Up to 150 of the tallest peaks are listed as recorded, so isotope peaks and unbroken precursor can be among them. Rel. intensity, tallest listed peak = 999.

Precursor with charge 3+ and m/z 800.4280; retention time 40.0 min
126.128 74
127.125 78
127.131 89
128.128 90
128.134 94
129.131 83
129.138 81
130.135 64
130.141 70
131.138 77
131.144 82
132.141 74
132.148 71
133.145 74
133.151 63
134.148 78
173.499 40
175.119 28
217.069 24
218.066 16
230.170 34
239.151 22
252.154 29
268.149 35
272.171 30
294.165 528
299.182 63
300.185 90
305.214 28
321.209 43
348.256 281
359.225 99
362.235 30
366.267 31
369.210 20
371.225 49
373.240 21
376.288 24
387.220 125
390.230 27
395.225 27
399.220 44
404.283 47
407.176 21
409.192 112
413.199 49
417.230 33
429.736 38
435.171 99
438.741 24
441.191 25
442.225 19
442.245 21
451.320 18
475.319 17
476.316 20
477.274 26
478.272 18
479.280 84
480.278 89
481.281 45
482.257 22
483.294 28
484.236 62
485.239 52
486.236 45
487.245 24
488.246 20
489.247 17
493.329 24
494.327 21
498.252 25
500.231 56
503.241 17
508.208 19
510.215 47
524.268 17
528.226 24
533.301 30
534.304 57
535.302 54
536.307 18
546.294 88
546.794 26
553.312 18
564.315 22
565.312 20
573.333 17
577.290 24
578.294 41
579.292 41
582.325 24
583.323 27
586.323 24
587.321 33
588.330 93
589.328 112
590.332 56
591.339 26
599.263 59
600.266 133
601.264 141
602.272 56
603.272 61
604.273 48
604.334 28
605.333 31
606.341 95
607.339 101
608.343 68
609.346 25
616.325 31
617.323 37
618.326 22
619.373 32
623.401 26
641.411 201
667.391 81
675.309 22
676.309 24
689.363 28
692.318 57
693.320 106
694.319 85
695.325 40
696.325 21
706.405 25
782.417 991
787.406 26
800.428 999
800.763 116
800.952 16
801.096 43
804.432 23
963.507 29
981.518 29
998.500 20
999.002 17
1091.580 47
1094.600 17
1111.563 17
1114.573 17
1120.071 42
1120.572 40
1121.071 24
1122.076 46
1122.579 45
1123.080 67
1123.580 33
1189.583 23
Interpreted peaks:
126.128: reporter ion
127.125: reporter ion
127.131: reporter ion
128.128: reporter ion
128.134: reporter ion
129.131: reporter ion
129.138: reporter ion
130.135: reporter ion
130.141: reporter ion
131.138: reporter ion
131.144: reporter ion
132.141: reporter ion
132.148: reporter ion
133.145: reporter ion
133.151: reporter ion
134.148: reporter ion
175.119: y1
272.171: y2
305.214: whole tag
376.288: a1
404.283: b1
546.294: y10++
546.794: y10++ M+1
619.373: b3
706.405: b4
787.406: y7-NH3
800.428: precursor+++
800.763: precursor+++ M+1
801.096: precursor+++ M+2
804.432: y7
963.507: b7-H2O
981.518: b7
998.500: y19++
999.002: y19++ M+1
1091.580: y10
1094.600: b8
1189.583: y11-NH3
Peptide: [+304.2071]-VSQSTSSLVDTSVSTTSRPR
Estimated confidence: 0.90
Also possible: none
PTMs: a TMTpro tag on the N-terminus | Matched intensity: 31% | Cleavages seen: 9 of 19 | Observed mass: 2398.262 Da | Residues the ladder does not order: S2-Q3, T5-S7, V9-D10, T11-V13, S14-R18

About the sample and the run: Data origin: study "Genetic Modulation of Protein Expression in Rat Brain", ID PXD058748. Material from Rattus norvegicus was analysed. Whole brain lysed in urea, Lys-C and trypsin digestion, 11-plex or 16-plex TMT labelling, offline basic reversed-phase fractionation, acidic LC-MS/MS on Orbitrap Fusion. Recorded for this sample: material: whole brain. The peptides result from digestion with trypsin. How were the spectra acquired? On Orbitrap Fusion, using HCD.